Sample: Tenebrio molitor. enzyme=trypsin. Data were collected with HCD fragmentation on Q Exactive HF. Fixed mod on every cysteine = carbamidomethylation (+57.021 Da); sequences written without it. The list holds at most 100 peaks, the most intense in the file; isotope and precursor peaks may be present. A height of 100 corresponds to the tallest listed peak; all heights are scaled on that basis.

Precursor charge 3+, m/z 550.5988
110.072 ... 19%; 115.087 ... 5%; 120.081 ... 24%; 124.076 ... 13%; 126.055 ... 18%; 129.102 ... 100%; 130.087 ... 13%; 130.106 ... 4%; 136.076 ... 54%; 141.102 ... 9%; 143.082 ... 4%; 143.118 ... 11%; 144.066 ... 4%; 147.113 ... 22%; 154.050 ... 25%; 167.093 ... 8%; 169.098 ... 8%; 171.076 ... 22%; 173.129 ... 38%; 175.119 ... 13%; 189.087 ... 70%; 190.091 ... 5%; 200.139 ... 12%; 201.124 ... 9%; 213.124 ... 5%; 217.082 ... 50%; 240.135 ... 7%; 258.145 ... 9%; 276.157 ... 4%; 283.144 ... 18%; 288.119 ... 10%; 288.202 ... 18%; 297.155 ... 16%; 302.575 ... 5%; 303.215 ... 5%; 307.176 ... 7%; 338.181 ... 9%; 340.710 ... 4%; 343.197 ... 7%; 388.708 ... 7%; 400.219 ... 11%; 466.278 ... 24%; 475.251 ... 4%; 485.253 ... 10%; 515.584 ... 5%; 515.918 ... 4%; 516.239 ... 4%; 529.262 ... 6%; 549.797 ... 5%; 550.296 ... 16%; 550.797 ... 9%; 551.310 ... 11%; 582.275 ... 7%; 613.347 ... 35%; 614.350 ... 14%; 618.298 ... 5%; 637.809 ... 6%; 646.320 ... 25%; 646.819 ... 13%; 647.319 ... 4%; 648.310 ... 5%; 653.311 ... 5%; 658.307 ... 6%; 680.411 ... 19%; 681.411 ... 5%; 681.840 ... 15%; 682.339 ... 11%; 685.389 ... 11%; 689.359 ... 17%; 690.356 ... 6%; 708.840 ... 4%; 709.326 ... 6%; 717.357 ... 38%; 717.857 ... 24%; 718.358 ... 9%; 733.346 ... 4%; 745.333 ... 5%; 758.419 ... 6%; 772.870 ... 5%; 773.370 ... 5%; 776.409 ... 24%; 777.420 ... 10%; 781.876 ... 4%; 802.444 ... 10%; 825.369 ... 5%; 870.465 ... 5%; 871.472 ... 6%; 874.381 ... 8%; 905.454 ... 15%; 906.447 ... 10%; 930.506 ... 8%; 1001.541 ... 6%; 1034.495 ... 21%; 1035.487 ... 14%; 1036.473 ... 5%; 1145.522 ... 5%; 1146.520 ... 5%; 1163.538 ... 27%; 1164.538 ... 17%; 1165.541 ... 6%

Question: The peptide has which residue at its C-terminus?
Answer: Lysine, symbol K.

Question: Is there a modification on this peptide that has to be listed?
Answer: No, none to report.

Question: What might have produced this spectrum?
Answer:
1. SEAAKEEEYFYRK (prob. 0.99)

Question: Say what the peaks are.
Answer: 129.102 y(1)-H2O, 189.087 a(2), 136.076 Y immonium, 217.082 b(2), 717.357 y(11) 2+, 613.347 y(4), 1163.538 y(8), 646.320 y(9) 2+, 776.409 y(5), 717.857 y(11) 2+ iso1, 120.081 F immonium, 466.278 y(3), 147.113 y(1), 1034.495 y(7), 1164.538 y(8) iso1, 681.840 y(10) 2+, 905.454 y(6), 614.350 y(4) iso1, 130.087 y(1)-NH3, 646.819 y(9) 2+ iso1, 200.139 internal AK, 682.339 y(10) 2+ iso1, 400.219 internal EAAK, 288.119 b(3), 777.420 y(5) iso1, 258.145 internal KE, 718.358 y(11) 2+ iso2, 874.381 b(8), 240.135 internal KE-H2O, 582.275 y(8) 2+, 307.176 y(4) 2+, 388.708 y(5) 2+, 637.809 y(9)-NH3 2+, 1165.541 y(8) iso2, 772.870 y(12)-H2O 2+, 1145.522 y(8)-H2O, 190.091 a(2) iso1, 115.087 internal AA-CO, 303.215 y(2), 1146.520 y(8)-H2O iso1, 773.370 y(12)-H2O 2+ iso1, 745.333 b(7), 143.082 internal AA, 708.840 y(11)-NH3 2+, 647.319 y(9) 2+ iso2, 781.876 y(12) 2+, 130.106 y(1)-H2O iso1

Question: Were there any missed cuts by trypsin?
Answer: The peptide has 2, after K5 and R12.

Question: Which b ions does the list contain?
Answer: b2, b3, b7 and b8.

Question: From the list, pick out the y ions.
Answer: y1, y2, y3, y4, y5, y6, y7, y8, y9, y10, y11 and y12.

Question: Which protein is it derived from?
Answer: ATP synthase F1 subunit epsilon (GEV33_005520, A0A8J6HNN0), residues 32 to 44.